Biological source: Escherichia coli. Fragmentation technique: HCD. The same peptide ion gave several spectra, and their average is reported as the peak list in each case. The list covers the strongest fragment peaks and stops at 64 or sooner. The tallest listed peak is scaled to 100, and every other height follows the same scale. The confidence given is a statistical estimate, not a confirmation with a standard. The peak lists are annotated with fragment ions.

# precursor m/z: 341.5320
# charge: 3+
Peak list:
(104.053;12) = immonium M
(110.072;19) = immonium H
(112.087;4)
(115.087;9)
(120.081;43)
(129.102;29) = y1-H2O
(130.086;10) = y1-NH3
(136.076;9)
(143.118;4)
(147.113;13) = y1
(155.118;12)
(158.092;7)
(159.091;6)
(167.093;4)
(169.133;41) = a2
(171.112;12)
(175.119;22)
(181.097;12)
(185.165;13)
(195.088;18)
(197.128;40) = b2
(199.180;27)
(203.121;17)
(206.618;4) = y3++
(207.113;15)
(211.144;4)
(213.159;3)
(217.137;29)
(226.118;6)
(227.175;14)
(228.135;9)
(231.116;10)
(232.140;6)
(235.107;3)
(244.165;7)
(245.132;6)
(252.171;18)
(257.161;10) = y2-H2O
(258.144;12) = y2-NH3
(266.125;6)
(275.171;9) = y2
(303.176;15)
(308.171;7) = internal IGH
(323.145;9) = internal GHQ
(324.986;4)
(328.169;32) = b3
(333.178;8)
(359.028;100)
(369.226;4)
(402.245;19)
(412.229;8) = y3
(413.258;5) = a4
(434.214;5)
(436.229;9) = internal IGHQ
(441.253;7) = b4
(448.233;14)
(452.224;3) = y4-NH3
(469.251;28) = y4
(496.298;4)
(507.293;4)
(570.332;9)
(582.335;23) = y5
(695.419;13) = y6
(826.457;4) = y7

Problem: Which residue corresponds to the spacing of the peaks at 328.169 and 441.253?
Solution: For a gap of 113.084, the match is leucine or isoleucine (L/I), with residue mass 113.084.

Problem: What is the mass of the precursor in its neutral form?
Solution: From (m/z − 1.00728) × 3 we get 1021.574 Da.

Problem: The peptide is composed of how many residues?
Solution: Its length is 9 residues.

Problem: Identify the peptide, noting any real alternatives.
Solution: PVMIIGHQK
Confidence in the match: 0.99

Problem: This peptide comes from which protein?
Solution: Acetyl-coenzyme A carboxylase carboxyl transferase subunit alpha (accA, P0ABD5), residues 112 to 120.

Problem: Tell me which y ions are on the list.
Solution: y1, y2, y3, y4, y5, y6 and y7.

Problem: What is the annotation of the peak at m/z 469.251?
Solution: For m/z 469.251, the assignment is y4: the last 4 residues (GHQK), charge 1+.